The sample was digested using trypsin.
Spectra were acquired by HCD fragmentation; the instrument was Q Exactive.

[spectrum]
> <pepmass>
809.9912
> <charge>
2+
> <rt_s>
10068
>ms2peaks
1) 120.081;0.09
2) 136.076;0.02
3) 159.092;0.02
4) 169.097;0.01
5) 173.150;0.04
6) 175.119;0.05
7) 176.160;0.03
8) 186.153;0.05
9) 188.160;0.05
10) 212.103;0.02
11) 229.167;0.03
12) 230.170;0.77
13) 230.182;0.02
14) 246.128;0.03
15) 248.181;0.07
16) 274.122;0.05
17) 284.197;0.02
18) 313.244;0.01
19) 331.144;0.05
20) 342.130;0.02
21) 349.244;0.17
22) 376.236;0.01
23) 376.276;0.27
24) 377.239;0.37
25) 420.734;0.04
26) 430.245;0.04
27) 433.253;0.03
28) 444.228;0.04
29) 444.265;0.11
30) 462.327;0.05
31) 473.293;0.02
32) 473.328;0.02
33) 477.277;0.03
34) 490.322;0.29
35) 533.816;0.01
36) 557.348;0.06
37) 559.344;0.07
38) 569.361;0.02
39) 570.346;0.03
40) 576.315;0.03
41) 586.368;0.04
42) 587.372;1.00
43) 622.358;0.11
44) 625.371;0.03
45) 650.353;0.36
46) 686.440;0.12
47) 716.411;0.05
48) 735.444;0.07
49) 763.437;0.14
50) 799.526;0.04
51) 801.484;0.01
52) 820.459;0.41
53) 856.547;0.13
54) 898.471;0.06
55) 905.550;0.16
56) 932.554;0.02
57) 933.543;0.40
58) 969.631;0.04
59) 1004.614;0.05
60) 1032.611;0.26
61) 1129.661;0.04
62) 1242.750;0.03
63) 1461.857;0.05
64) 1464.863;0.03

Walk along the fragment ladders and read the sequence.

The precursor sits at m/z 809.9912 with charge 2+, so the neutral mass is 1617.968 Da.

y series, reading in from the C-terminus, initial value water plus a proton (19.018):
y1 376.276: +357.258 = K(+229.16)
y3 587.372: +211.096 = maybe N + P; order not shown
y4 686.440: +99.068 = V
y5 799.526: +113.086 = L/I
y6 856.547: +57.021 = G
y7 969.631: +113.084 = L/I
y9 1242.750: +273.119 = maybe C(+57.02) + L/I, or S + W; order not shown
Interval from the last y ion to the full peptide (MH+): 376.23 = F with the terminal +229.16

b series, read from the N-terminus, beginning at a proton (1.007):
b1 377.239: +376.232 = F with the terminal +229.16
b2 490.322: +113.083 = L/I
b3 650.353: +160.031 = C(+57.02)
b4 763.437: +113.084 = L/I
b5 820.459: +57.022 = G
b6 933.543: +113.084 = L/I
b7 1032.611: +99.068 = V
b8 1129.661: +97.050 = P
Gap between the last b ion and the whole peptide (MH+, less water): 471.30 = maybe K(+229.16) + N; order not shown

The complement of y 376.276 lies 114.05 from b 1129.661: N

The matched sequence, [+229.1629]-FLC[+57.0215]IGLVPNK[+229.1629], has a theoretical mass of 1617.968 Da. The ladders do not distinguish L from I.

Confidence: 99%
Peak labels:
376.276 y1
587.372 y3
686.440 y4
799.526 y5
856.547 y6
969.631 y7
1242.750 y9
377.239 b1
490.322 b2
650.353 b3
763.437 b4
820.459 b5
933.543 b6
1032.611 b7
1129.661 b8
473.293 y2-NH3
569.361 y3-H2O
570.346 y3-NH3
349.244 a1
462.327 a2
622.358 a3
735.444 a4
905.550 a6
1004.614 a7
801.484 precursor-NH3++
212.103 int. PN
246.128 int. LC[+57.0215]-CO
274.122 int. LC[+57.0215]
284.197 int. IGL
331.144 int. C[+57.0215]IG
444.228 int. LC[+57.0215]IG
120.081 imm. F
230.170 intact tag